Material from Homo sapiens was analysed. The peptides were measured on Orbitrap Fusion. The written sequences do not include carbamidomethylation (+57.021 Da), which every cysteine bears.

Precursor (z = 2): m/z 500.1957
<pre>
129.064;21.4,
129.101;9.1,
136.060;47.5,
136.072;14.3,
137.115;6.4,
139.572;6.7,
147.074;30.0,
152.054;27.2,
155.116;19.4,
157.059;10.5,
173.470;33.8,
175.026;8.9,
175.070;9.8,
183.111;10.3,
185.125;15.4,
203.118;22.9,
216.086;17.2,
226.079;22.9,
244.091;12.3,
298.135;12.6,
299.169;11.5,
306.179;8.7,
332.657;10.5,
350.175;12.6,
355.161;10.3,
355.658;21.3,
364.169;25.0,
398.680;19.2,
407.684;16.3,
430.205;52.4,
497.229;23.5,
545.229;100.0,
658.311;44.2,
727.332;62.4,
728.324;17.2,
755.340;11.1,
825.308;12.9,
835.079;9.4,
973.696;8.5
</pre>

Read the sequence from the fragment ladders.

Neutral mass 998.377 Da (precursor m/z 500.1957, 2+).

y ladder as read from the C-terminus, with water plus a proton (19.018) as the base:
y1 185.125: +166.107 = R(+10.01)
y2 299.169: +114.044 = N
y3 430.205: +131.036 = M
y4 545.229: +115.024 = D
y5 658.311: +113.082 = L/I
y6 825.308: +166.997 = S(+79.97)
From: last y ion; to: whole peptide (MH+); difference: 174.08 = possibly S + S

These singly charged ions give only part of the sequence: <gap 174.08>S[Phospho]LDMNR[Label:13C(6)15N(4)]. L stands for leucine or isoleucine, which have the same mass.

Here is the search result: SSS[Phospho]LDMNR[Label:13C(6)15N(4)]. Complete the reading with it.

SS accounts for the 174.08 gap (calc. 174.064).
Peptide mass: 998.377 Da (calculated).

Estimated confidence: very strong, 99%
Annotation: 147.074 (a2), 157.059 (b2-H2O), 175.070 (b2), 185.125 (y1), 244.091 (b3-H3PO4), 299.169 (y2), 364.169 (y6-H3PO4++), 407.684 (y7-H3PO4++), 430.205 (y3), 545.229 (y4), 658.311 (y5), 727.332 (y6-H3PO4), 728.324 (y6-H3PO4 13C), 825.308 (y6)